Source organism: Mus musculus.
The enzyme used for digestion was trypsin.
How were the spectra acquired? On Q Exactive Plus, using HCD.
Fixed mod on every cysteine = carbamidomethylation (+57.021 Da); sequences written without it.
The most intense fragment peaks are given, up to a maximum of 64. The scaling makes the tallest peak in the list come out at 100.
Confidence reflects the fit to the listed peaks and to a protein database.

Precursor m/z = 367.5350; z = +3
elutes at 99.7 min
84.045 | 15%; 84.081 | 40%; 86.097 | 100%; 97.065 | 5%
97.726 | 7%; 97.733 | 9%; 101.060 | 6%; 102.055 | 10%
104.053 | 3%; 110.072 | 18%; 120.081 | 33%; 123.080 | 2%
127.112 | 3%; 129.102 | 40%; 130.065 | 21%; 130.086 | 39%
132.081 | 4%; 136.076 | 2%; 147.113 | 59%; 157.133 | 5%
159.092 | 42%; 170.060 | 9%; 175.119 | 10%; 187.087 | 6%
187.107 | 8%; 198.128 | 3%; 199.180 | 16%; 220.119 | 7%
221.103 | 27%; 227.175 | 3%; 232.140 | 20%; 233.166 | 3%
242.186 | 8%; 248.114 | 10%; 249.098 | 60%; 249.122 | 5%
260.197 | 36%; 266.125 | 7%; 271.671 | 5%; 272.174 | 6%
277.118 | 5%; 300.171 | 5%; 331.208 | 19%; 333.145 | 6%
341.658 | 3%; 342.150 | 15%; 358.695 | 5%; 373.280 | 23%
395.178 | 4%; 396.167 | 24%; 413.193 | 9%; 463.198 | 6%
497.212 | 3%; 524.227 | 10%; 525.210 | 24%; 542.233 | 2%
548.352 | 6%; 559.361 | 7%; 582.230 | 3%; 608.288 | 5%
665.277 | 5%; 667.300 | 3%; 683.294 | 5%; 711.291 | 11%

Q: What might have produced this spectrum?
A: QHFEWLLK (very strong, 99%)

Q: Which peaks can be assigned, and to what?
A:
147.113 y1
260.197 y2
373.280 y3
559.361 y4
266.125 b2
413.193 b3
542.233 b4
129.102 y1-H2O
130.086 y1-NH3
242.186 y2-H2O
271.671 y4-NH3^2
248.114 b2-H2O
249.098 b2-NH3
395.178 b3-H2O
396.167 b3-NH3
524.227 b4-H2O
525.210 b4-NH3
711.291 b5-NH3
199.180 internal LL-CO
227.175 internal LL
249.122 internal FE-CO
272.174 internal WL-CO
277.118 internal FE
300.171 internal WL
463.198 internal FEW
84.045 Imm-E-H2O
84.081 Imm-K-NH3
86.097 Imm-L/I
102.055 Imm-E
110.072 Imm-H
120.081 Imm-F
159.092 Imm-W